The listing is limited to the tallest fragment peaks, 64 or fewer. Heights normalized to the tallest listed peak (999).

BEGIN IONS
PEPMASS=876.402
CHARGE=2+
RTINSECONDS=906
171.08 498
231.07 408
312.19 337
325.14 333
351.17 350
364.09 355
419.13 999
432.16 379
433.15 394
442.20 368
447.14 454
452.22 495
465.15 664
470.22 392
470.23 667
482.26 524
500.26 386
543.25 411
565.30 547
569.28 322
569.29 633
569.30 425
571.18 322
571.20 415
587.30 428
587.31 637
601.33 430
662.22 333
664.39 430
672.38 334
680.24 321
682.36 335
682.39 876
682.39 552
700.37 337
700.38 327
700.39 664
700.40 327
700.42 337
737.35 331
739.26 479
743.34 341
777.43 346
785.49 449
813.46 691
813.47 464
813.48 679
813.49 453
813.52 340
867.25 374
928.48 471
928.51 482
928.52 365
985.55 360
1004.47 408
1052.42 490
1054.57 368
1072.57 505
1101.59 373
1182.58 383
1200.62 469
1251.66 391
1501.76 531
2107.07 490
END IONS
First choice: LPTTSTVIDGSQSTDDD
Est. probability: 99%
Chemical formula: C70H114N18O34
Calculated mass: 1750.7745 Da
Bonds covered: 11 of 16
Source protein: Dyslexia-associated protein KIAA0319-like protein (KIAA0319L, Q8IZA0)
Protein positions: 421-437
Taxon: Homo sapiens
Assigned peaks:
mz,ion
231.07,y2-H2O
312.19,b3
364.09,y3
447.14,y4-H2O
465.15,y4
482.26,b5-H2O
500.26,b5
587.31,PTTSTV internal
601.33,b6
662.22,y6-H2O
680.24,y6
682.39,b7-H2O
700.39,b7
785.49,a8
813.47,b8
928.51,b9
985.55,b10
1052.42,y10
1054.57,b11-H2O
1072.57,b11
1182.58,b12-H2O
1200.62,b12

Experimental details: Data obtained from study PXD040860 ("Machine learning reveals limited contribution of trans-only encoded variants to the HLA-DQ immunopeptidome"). Species sampled: Homo sapiens. Conditions of this sample: run type: fraction series; strain: IHW09060; material: HLA-homozygous B lymphoblastoid cells; medium: RPMI with 15% fetal bovine serum and sodium pyruvate; extract: HLA-DQ-bound peptides (SPVL3 antibody affinity eluate); fraction: RP-HPLC fraction 18. Digestion: none; peptides measured without protease treatment. Instrument: TripleTOF 5600.